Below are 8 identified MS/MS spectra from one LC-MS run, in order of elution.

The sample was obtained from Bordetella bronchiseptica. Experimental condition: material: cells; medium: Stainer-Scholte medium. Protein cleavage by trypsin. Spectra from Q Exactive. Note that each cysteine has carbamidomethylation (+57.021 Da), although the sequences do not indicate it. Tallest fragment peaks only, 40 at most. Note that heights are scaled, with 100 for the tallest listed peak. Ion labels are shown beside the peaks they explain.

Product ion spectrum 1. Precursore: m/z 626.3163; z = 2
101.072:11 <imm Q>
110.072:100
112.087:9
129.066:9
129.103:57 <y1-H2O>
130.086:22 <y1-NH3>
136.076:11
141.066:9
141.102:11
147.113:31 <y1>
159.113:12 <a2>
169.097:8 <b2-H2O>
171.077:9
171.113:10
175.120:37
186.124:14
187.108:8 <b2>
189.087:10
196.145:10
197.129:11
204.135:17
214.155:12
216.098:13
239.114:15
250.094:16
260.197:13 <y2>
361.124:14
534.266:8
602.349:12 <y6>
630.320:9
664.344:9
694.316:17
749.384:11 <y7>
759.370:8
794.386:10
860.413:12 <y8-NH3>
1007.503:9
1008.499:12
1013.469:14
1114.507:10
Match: VSTSQM(ox)GDAVLK (prob. 90%)
Mass error: +0.3 ppm

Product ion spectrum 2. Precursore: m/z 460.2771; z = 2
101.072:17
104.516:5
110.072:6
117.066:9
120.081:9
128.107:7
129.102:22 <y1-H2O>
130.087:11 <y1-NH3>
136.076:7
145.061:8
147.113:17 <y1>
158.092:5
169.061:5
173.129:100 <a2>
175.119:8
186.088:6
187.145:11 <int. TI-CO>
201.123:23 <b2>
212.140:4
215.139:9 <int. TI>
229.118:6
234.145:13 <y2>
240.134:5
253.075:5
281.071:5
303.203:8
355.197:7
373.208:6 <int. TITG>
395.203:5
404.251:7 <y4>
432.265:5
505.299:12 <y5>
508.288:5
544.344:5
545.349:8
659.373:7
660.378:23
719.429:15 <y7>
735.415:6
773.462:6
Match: TVTITGISK (prob. 99%)
Mass error: +1.1 ppm

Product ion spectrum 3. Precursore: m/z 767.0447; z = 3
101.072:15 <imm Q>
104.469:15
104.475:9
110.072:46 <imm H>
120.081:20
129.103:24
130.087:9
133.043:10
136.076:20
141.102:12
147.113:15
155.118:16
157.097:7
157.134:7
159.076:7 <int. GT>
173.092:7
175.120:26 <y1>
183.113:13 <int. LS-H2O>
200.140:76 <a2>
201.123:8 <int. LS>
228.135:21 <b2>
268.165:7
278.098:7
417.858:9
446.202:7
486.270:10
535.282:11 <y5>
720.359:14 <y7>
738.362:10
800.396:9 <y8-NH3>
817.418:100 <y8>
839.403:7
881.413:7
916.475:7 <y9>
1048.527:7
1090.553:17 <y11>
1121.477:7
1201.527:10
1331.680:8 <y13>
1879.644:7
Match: NIQDM(ox)GGHVQLSSVPGQGTTTR (prob. 90%)
Mass error: +4.4 ppm

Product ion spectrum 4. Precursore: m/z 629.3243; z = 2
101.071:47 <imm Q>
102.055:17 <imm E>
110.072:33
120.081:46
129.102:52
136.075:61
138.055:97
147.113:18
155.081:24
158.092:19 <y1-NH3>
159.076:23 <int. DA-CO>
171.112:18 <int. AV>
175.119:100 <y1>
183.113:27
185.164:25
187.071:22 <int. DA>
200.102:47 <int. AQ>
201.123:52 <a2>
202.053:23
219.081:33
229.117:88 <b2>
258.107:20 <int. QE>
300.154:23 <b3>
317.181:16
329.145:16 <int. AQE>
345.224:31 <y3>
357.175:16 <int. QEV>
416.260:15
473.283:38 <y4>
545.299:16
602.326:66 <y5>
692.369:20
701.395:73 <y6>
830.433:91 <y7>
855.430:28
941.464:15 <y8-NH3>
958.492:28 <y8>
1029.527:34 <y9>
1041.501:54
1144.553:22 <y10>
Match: LDAQEVEQAVR (prob. 99%)
Mass error: -1.6 ppm
Likely co-fragmented peptide: AM(ox)ADYFEAVAR/2 at m/z 630.29, with 219.081 = b2 | 416.260 = y4 | 545.299 = y5 | 692.369 = y6 | 855.430 = y7 | 1041.501 = y9

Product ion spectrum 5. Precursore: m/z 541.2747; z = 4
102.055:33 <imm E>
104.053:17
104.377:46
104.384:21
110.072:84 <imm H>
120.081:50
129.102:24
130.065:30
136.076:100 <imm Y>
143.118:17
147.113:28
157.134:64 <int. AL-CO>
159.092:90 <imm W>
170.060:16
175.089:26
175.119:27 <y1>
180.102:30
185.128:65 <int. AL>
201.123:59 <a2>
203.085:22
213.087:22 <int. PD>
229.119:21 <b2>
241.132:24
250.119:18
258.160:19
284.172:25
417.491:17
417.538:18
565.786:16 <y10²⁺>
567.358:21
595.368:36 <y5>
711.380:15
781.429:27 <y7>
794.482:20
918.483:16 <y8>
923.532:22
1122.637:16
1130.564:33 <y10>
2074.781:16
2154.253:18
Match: VEWVNYAGLPDHADHALVR (prob. 90%)
Mass error: -0.4 ppm

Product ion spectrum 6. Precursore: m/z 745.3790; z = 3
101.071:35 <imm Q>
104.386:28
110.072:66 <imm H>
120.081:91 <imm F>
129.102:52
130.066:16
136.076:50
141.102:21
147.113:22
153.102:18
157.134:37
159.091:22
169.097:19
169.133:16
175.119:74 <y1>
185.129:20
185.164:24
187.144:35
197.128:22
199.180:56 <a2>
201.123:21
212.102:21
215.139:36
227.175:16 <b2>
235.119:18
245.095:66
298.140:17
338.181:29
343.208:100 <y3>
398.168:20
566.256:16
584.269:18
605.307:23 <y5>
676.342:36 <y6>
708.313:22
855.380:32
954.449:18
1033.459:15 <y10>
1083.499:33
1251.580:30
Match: LLQAAPHELLDDGGQAFDPAR (prob. 90%)
Mass error: +1.1 ppm
Likely co-fragmented peptide: GVPNADSVPM(ox)PAEVFSTESER/3 at m/z 745.68, with 708.313 = y6 | 855.380 = y7 | 954.449 = y8 | 1083.499 = y9 | 1251.580 = y11

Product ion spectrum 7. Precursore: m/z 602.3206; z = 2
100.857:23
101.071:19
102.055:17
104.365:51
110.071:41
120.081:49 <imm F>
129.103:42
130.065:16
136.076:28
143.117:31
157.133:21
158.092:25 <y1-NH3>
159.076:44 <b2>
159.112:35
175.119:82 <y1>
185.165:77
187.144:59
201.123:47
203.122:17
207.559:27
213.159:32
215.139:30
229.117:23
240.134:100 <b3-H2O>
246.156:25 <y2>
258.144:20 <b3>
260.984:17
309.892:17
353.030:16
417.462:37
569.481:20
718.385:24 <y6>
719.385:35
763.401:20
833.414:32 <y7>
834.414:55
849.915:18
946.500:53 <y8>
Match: ASVLDDPLFAR (prob. 99%)
Mass error: -2.4 ppm

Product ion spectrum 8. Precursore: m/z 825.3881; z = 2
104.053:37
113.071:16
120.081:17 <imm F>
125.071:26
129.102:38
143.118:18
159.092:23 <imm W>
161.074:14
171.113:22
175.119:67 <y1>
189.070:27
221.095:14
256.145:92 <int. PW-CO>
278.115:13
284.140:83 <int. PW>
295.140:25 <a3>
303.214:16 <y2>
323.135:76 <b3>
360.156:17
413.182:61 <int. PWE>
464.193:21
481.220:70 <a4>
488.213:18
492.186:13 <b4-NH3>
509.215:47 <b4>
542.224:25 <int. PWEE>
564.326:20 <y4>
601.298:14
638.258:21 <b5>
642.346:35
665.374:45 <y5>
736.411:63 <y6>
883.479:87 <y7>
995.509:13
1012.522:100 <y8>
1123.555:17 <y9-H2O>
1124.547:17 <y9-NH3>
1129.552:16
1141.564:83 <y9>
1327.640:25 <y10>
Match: (pyro)-QNPWEEFATNFKR (prob. 95%)
Mass error: -1.1 ppm